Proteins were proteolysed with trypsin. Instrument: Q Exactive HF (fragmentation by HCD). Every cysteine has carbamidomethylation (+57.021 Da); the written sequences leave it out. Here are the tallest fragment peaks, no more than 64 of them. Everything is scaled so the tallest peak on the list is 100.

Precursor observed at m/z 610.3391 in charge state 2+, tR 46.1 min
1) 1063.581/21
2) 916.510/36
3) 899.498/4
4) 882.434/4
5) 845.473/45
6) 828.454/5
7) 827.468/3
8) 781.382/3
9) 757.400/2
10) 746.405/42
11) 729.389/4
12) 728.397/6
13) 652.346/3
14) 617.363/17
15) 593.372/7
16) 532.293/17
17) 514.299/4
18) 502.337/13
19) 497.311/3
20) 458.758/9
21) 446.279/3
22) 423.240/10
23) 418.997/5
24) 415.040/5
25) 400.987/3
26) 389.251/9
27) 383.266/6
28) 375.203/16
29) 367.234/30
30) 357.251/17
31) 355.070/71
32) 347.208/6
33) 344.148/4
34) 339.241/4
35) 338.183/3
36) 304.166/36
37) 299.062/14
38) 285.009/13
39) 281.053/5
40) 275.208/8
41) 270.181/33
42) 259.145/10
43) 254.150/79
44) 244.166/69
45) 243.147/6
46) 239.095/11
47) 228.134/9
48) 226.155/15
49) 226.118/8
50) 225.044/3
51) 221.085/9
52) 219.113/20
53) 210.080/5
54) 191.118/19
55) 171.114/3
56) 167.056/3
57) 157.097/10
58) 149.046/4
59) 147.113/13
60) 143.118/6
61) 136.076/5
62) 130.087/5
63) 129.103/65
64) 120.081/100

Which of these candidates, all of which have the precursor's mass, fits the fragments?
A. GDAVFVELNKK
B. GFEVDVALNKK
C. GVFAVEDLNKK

GVFAVEDLNKK, labeled C. b and y ions matched in the spectrum: 4 for A, 4 for B and 15 for C.

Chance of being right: 0.99
Labelled peaks: y1 at 147.113, y2 at 275.208, y3 at 389.251, y4 at 502.337, y5 at 617.363, y6 at 746.405, y7 at 845.473, y7^2+ at 423.240, y8 at 916.510, y8^2+ at 458.758, y9 at 1063.581, y9^2+ at 532.293, b2 at 157.097, b3 at 304.166, b4 at 375.203, y1-NH3 at 130.087, y6-H2O at 728.397, y7-H2O at 827.468, y7-NH3 at 828.454, a2 at 129.103, a4 at 347.208, int(AV-CO) at 143.118, int(AV) at 171.114, int(FA-CO) at 191.118, int(FA) at 219.113, int(LN) at 228.134, int(NK) at 243.147, int(VED) at 344.148, immonium F at 120.081